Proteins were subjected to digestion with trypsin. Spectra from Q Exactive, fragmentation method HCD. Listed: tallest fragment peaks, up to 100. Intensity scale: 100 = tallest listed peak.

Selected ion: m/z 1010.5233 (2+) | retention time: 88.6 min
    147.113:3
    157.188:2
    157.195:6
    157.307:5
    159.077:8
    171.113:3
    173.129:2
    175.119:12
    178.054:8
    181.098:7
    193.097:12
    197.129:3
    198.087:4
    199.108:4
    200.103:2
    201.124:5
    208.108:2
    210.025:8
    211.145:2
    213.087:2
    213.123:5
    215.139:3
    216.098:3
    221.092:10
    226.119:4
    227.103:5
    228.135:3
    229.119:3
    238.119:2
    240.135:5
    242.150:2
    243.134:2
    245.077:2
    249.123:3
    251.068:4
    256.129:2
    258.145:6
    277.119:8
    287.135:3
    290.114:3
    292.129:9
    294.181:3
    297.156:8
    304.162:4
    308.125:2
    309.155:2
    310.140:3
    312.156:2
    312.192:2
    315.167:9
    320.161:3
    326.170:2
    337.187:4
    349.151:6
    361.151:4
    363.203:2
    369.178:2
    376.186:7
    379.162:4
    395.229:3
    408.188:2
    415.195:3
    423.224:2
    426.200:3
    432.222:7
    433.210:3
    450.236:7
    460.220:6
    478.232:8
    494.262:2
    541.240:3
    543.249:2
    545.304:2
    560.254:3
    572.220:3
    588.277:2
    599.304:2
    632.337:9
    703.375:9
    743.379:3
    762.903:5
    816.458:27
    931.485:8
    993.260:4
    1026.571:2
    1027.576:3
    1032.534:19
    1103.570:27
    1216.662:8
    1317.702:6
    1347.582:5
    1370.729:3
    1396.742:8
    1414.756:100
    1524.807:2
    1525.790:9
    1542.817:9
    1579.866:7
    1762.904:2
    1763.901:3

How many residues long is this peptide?
Residues: 19.

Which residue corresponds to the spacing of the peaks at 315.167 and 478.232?
For a gap of 163.065, the match is tyrosine (Y), with residue mass 163.063.

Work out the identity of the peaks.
[(175.12, "y1"), (304.16, "y2"), (432.22, "y3"), (545.30, "y4"), (632.34, "y5"), (703.38, "y6"), (816.46, "y7"), (931.49, "y8"), (1032.53, "y9"), (1103.57, "y10"), (1216.66, "y11"), (1317.70, "y12"), (1414.76, "y13"), (1542.82, "y14"), (1762.90, "y16"), (159.08, "b2"), (258.15, "b3"), (315.17, "b4"), (478.23, "b5"), (287.14, "y2-17"), (415.20, "y3-17"), (1396.74, "y13-18"), (1524.81, "y14-18"), (1525.79, "y14-17"), (762.90, "y14-18^2+"), (240.14, "b3-18"), (297.16, "b4-18"), (460.22, "b5-18"), (588.28, "b6-18"), (450.24, "a5"), (171.11, "int. AV"), (173.13, "int. SL-28"), (181.10, "int. PT-18"), (193.10, "int. GY-28"), (197.13, "int. TL-18"), (199.11, "int. PT"), (201.12, "int. SL"), (215.14, "int. TL"), (221.09, "int. GY"), (226.12, "int. QP"), (228.14, "int. AVG"), (229.12, "int. DL"), (242.15, "int. LQ"), (292.13, "int. YQ"), (294.18, "int. PTL-18"), (312.19, "int. PTL"), (320.16, "int. VGY"), (349.15, "int. GYQ"), (599.30, "int. PTLATD"), (1763.90, "y16 M+1")]

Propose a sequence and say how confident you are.
SAVGYQPTLATDLASLQER
Match probability: 99%

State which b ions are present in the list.
b2, b3, b4 and b5.

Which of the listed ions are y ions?
y1, y2, y3, y4, y5, y6, y7, y8, y9, y10, y11, y12, y13, y14 and y16.

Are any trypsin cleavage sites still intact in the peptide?
No site was missed.

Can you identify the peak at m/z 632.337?
Identity of m/z 632.337: y5 - the last 5 residues (SLQER), charge 1+.